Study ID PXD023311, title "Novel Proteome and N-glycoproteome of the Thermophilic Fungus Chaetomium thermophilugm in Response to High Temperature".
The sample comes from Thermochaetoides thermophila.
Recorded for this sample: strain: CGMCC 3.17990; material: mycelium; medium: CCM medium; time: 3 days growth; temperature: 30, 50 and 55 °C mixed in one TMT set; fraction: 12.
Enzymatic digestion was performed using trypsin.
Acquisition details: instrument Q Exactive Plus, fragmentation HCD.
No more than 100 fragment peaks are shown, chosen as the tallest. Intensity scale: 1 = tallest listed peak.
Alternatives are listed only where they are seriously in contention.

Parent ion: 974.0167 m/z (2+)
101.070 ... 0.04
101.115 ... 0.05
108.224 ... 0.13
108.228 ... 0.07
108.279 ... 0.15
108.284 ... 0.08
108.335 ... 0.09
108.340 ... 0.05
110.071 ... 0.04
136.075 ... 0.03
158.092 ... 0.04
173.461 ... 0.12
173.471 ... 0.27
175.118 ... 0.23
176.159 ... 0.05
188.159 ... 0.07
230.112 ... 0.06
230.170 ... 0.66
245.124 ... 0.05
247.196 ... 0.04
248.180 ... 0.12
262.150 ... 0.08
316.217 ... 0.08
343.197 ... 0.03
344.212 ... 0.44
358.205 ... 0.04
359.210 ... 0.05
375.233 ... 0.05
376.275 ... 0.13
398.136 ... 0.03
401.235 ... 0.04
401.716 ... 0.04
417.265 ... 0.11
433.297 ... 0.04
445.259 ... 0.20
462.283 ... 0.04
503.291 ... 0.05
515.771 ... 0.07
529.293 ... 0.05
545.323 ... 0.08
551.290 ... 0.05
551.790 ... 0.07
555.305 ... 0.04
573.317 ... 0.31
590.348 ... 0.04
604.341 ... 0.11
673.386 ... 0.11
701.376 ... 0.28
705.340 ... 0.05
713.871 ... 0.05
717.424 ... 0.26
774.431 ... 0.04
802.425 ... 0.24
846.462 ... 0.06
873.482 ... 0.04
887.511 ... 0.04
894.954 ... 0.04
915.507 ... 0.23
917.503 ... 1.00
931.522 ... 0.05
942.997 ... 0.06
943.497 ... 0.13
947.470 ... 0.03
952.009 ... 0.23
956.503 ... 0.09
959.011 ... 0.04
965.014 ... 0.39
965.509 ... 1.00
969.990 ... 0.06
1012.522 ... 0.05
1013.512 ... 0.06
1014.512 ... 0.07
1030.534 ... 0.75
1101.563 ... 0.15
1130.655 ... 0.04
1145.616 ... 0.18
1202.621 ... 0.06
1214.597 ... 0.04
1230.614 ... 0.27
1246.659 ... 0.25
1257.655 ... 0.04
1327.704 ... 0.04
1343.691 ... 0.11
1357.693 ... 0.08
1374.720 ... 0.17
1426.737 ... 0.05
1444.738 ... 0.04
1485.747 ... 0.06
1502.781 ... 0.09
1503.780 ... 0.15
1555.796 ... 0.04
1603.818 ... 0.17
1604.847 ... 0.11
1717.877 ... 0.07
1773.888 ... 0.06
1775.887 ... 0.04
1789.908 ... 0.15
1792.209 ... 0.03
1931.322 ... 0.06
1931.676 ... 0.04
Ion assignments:
| m/z | ion |
|---|---|
| 101.07 | Q immonium |
| 158.09 | y_1-NH3 |
| 175.12 | y_1 |
| 230.11 | internal TQ |
| 230.17 | whole tag |
| 245.12 | y_2-NH3 |
| 262.15 | y_2 |
| 316.22 | a_1 |
| 343.20 | internal QTL |
| 344.21 | b_1 |
| 358.21 | y_3-NH3 |
| 375.23 | y_3 |
| 417.27 | a_2 |
| 445.26 | b_2 |
| 503.29 | y_4 |
| 545.32 | a_3 |
| 555.31 | b_3-H2O |
| 573.32 | b_3 |
| 604.34 | y_5 |
| 701.38 | b_4 |
| 717.42 | y_6 |
| 774.43 | a_5 |
| 802.43 | b_5 |
| 846.46 | y_7 |
| 887.51 | a_6 |
| 915.51 | b_6 |
| 917.50 | y_8 |
| 965.01 | prec-H2O 2+ |
| 965.51 | prec-NH3 2+ |
| 1012.52 | b_7-H2O |
| 1013.51 | b_7-NH3 |
| 1014.51 | y_9-H2O |
| 1030.53 | b_7 |
| 1101.56 | b_8 |
| 1145.62 | y_10 |
| 1202.62 | a_9 |
| 1230.61 | b_9 |
| 1246.66 | y_11 |
| 1343.69 | b_10 |
| 1357.69 | y_12-NH3 |
| 1374.72 | y_12 |
| 1426.74 | b_11-H2O |
| 1444.74 | b_11 |
| 1485.75 | y_13-NH3 |
| 1502.78 | y_13 |
| 1503.78 | y_13 13C |
| 1603.82 | y_14 |
Candidate: (tmt)-NTQQTLDAELTQISR (confidence 0.99)
PTMs: a TMT 6/10/11-plex tag on the N-terminus
Share of listed intensity explained: 71%
Cleavages seen: 14 of 14
Species: Chaetomium thermophilum
Observed mass: 1946.019 Da
Order not shown by the fragments: none